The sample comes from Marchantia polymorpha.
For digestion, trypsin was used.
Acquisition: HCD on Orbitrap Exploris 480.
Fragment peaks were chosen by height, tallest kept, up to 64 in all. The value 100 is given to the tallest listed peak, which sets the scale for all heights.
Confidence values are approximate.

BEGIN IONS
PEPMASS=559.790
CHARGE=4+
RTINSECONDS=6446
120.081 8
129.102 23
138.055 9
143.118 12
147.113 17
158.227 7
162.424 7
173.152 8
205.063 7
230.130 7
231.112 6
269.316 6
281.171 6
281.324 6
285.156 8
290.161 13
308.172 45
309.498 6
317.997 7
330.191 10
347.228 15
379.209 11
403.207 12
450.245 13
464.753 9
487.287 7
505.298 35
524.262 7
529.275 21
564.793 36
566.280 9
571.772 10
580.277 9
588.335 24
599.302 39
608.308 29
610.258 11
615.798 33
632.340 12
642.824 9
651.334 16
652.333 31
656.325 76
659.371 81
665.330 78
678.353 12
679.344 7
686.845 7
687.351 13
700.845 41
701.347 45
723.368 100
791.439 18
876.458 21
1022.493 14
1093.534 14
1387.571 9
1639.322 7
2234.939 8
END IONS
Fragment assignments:
- y1-H2O, 129.102
- a2, 143.118
- y1, 147.113
- internal M(+15.99)G, 205.063
- b3-H2O, 290.161
- b3, 308.172
- y3, 347.228
- b4, 379.209
- b5, 450.245
- b9++, 464.753
- y5-H2O, 487.287
- y5, 505.298
- b10++, 529.275
- b11++, 564.793
- y6-CH4SO, 588.335
- b12-H2O++, 599.302
- b12++, 608.308
- y6, 652.333
- b13-H2O++, 656.325
- y7-CH4SO, 659.371
- b13++, 665.330
- b7, 678.353
- b14++, 700.845
- b14++ isotope, 701.347
- y7, 723.368
- b8, 791.439
Proposed sequence: GLHAADLIHEASNAIAM(+15.99)GTSIK, probability 0.99
Chemical formula: C95H158N28O32S
Intensity explained: 72%
Backbone bonds with an ion: 16 of 21
Protein match: Dihydrolipoyl dehydrogenase (AXG93_369s1030, A0A176VSI1)
Location: 519-540
Protein's organism: Marchantia polymorpha
Measured neutral mass: 2235.131 Da
Termini: one end was not made by the enzyme
Order not fixed by the main ion series: G1-H3, D6-L7, G18-T19, S20-I21